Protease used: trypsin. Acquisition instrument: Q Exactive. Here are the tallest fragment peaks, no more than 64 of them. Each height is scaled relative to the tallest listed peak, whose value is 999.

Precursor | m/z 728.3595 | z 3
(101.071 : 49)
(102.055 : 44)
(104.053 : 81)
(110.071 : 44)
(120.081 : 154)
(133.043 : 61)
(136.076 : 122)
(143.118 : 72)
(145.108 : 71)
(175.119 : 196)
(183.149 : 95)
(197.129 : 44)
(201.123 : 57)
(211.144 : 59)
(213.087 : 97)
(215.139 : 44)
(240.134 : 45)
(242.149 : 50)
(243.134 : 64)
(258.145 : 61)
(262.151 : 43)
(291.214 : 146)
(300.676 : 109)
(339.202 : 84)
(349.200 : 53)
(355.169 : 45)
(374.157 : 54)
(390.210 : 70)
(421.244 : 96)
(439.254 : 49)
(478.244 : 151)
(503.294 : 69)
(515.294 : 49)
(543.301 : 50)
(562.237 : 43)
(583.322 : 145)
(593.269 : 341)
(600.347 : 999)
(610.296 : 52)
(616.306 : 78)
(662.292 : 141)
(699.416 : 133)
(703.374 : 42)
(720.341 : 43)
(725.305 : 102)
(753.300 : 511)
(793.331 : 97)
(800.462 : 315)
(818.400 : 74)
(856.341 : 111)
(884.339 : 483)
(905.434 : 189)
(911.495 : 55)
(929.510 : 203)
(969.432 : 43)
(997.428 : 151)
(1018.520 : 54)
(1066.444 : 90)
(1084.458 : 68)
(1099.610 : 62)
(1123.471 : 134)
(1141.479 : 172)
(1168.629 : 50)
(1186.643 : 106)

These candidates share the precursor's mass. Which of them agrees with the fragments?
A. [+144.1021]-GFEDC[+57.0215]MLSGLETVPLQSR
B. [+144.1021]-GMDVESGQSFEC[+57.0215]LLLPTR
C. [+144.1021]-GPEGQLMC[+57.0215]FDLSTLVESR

Best fit: A
The b and y ion matches total 19 for A, 1 for B and 2 for C.

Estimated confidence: 99%
Annotated peaks: Q immonium = 101.07 | E immonium = 102.06 | M immonium = 104.05 | F immonium = 120.08 | C(cam) immonium = 133.04 | tag ion = 145.11 | y1 = 175.12 | internal PL-CO = 183.15 | internal VP = 197.13 | internal LS = 201.12 | internal PL = 211.14 | internal LE-CO = 215.14 | internal LSG-H2O = 240.13 | internal LQ = 242.15 | internal LE = 243.13 | internal LSG = 258.15 | y2 = 262.15 | y5^2 = 300.68 | internal PLQ = 339.20 | b2 = 349.20 | y3 = 390.21 | b3 = 478.24 | y4 = 503.29 | y5-NH3 = 583.32 | b4 = 593.27 | y5 = 600.35 | y6 = 699.42 | a5 = 725.31 | b5 = 753.30 | y7 = 800.46 | a6 = 856.34 | b6 = 884.34 | y8-H2O = 911.50 | y8 = 929.51 | a7 = 969.43 | b7 = 997.43 | b8-H2O = 1066.44 | b8 = 1084.46 | y10 = 1099.61 | b9-H2O = 1123.47 | b9 = 1141.48 | y11-H2O = 1168.63 | y11 = 1186.64